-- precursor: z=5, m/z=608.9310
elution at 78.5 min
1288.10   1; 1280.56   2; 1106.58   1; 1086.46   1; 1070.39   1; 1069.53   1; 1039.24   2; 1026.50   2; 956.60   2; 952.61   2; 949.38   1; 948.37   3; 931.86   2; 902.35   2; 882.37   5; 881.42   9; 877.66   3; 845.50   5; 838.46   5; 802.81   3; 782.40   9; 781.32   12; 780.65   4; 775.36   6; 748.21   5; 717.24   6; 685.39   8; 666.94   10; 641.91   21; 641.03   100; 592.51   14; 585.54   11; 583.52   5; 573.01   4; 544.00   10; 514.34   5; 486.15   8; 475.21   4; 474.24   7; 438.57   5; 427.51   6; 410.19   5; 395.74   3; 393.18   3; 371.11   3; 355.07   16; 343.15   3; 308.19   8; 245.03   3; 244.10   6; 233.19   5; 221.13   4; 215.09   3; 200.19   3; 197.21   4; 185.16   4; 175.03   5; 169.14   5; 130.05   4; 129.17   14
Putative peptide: AKPSSVDPVVPPIPM[+15.9949]NDPPPGFRDILLR
Match confidence: highly likely
Other candidates: none close
Modifications: oxidation on M15; Elemental formula: C138H222N36O39S; Theoretical neutral mass: 3039.6216 Da; Precursor error: -1.0 ppm; Backbone bonds with an ion: 11 of 27; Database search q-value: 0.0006; From protein: Pyruvate carboxylase (LOC108715122, A0A1L8GCZ4); Protein positions: 520-547; Precursor neutral mass: 3039.619 Da
Explained peaks: 175.03 y_1; 514.34 y_4; 393.18 y_6++; 544.00 y_9++; 592.51 y_10++; 641.03 y_11++; 877.66 y_15++; 585.54 y_15+++; 200.19 b_2; 685.39 b_7; 343.15 b_7++; 881.42 b_9; 1026.50 b_20++; 882.37 b_9 isotope

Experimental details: The sample was taken from Xenopus laevis. Sample conditions: material: egg extract; extract: biotinylated H3.3 N-terminal tail peptide pull-down, streptavidin beads. Proteins were cut into peptides with trypsin. MS instrument: Orbitrap Fusion | fragmentation: HCD. The fragment scans are low resolution (about ±0.5 m/z).